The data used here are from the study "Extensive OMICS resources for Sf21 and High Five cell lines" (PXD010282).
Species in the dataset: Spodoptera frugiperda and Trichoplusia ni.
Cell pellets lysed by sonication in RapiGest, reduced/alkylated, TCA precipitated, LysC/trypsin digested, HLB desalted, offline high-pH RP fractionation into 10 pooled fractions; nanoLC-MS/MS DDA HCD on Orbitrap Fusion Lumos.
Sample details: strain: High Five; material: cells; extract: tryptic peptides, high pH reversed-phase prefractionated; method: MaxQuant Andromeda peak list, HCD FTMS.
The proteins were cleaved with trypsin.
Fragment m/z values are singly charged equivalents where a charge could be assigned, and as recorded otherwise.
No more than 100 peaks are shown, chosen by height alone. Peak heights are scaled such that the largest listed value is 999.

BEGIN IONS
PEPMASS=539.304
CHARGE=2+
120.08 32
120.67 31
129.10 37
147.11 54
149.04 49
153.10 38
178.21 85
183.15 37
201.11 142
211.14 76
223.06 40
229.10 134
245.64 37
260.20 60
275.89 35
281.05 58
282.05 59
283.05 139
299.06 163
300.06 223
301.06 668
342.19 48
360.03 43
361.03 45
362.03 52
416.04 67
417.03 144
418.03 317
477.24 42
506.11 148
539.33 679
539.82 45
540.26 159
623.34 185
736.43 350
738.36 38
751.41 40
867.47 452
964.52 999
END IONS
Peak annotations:
| m/z | ion |
|---|---|
| 147.11 | y1 +K |
| 260.20 | y2 +L |
| 623.34 | y5 +SFE |
| 736.43 | y6 +I |
| 867.47 | y7 +M |
| 964.52 | y8 +P |
| 211.14 | b2 +LP |
| 342.19 | b3 +M |
| 129.10 | y1-H2O |
| 183.15 | a2 |
| 201.11 | int(PM-CO) |
| 229.10 | int(PM) |
| 477.24 | int(ISFE) |
| 120.08 | immonium F |
Proposed peptides:
1. LPMISFELK	very strong, 99%
Theoretical neutral mass: 1076.5940 Da
Bond coverage: 6 of 8